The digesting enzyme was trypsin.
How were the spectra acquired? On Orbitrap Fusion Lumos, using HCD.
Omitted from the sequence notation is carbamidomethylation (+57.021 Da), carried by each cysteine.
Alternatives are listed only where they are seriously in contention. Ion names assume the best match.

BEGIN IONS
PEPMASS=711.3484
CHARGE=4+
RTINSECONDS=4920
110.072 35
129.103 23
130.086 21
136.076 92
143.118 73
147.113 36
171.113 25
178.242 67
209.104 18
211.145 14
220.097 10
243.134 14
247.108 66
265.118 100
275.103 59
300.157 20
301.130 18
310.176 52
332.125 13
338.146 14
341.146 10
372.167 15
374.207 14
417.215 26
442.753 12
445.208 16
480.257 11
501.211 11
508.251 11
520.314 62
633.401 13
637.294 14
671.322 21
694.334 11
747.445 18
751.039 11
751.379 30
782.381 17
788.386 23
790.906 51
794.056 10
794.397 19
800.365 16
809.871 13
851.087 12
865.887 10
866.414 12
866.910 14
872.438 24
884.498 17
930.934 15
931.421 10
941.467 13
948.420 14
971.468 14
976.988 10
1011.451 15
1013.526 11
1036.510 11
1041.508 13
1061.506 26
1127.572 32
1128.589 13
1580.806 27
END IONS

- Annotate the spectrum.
  147.113 y1 +K | 310.176 y2 +Y | 520.314 y4 +PL | 633.401 y5 +L | 747.445 y6 +N | 884.498 y7 +H | 442.753 y7++ | 1013.526 y8 +E | 1127.572 y9 +N | 1580.806 y13 | 790.906 y13++ | 872.438 y14++ +Y | 694.334 y17+++ +EAH | 751.039 y19+++ +GI | 794.056 y20+++ +E | 129.103 y1-H2O | 130.086 y1-NH3 | 782.381 y13-NH3++ | 275.103 b2-H2O | 332.125 b3-H2O | 445.208 b4-H2O | 265.118 a2 | 143.118 int GL-CO | 171.113 int GL | 209.104 int AH | 211.145 int LP | 243.134 int LE | 300.157 int GLE | 301.130 int HY | 338.146 int EAH | 341.146 int PNE | 372.167 int AHY | 374.207 int PLY | 501.211 int EAHY | 110.072 imm. H | 136.076 imm. Y | 794.397 y20+++ isotope

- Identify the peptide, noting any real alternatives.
  EYGLEGIEAHYPNEINEHNLPLYK
Match probability: 0.99

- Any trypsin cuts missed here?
  None.

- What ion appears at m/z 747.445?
  The ion at m/z 747.445 is y6, corresponding to the last 6 residues (NLPLYK), charge 1+.